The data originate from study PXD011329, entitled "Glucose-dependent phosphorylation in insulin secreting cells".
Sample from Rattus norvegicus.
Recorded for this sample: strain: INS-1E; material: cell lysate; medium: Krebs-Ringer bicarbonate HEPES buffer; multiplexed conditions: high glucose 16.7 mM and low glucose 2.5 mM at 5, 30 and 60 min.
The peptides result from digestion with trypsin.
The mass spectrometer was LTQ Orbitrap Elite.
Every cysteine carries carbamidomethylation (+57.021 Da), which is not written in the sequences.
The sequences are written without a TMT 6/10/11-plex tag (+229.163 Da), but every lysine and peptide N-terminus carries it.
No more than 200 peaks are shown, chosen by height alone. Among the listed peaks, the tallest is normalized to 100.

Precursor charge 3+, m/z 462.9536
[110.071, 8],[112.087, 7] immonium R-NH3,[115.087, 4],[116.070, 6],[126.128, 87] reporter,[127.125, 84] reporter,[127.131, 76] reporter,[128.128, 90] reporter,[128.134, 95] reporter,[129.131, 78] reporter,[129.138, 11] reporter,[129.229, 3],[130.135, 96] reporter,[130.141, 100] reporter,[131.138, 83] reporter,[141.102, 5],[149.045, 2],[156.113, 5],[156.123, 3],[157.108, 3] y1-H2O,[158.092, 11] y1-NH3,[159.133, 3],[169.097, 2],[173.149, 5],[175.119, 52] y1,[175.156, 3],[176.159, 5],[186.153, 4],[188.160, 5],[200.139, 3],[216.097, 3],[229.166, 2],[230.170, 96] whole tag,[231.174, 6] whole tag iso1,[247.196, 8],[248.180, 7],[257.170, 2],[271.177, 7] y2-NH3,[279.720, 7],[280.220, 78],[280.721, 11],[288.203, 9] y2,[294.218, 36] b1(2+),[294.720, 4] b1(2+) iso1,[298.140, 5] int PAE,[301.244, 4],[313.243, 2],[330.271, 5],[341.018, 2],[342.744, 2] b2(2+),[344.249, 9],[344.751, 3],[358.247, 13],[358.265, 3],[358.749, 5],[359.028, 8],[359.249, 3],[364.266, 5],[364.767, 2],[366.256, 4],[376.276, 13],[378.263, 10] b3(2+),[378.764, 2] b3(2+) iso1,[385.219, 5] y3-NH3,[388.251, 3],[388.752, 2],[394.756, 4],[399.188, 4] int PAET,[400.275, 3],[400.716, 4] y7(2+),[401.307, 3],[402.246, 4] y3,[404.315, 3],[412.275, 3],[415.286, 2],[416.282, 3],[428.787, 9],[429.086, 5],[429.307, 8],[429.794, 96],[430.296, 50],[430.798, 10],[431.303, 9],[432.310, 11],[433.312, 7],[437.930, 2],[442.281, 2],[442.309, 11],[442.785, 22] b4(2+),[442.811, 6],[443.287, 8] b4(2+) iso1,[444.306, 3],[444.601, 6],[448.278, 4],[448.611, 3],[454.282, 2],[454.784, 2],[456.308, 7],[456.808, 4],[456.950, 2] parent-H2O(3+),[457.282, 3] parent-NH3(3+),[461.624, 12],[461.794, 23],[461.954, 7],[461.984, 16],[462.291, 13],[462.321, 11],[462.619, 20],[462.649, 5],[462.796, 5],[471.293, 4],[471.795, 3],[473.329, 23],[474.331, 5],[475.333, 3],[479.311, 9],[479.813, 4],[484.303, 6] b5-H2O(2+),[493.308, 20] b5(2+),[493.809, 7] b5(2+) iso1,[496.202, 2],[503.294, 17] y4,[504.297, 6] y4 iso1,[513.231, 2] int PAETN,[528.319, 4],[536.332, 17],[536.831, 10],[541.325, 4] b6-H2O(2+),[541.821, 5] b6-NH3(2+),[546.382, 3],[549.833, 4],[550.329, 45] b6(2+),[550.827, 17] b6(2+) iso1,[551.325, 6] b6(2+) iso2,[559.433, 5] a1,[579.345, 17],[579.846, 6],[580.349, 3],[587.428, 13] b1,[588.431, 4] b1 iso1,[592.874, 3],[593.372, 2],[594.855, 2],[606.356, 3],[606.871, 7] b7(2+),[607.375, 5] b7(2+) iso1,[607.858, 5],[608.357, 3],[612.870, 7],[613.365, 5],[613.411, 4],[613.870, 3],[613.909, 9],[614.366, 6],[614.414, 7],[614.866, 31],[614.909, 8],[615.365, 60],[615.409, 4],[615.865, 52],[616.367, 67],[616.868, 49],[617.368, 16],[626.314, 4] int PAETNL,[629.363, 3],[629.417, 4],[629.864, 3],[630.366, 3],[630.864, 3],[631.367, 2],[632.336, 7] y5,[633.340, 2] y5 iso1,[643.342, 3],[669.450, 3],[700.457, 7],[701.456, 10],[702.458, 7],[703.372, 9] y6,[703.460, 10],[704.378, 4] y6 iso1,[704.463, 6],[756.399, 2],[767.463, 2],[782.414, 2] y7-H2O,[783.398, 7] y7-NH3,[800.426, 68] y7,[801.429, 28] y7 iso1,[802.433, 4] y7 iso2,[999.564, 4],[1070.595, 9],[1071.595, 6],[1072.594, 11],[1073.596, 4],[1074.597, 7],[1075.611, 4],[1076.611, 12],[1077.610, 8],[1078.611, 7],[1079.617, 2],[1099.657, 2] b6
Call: KPAETNLR (confident, 99%)
Modifications: only the fixed ones | Theoretical neutral mass: 1385.8396 Da | Matched intensity: 53% | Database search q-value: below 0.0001 | Residues whose order the peaks leave open: none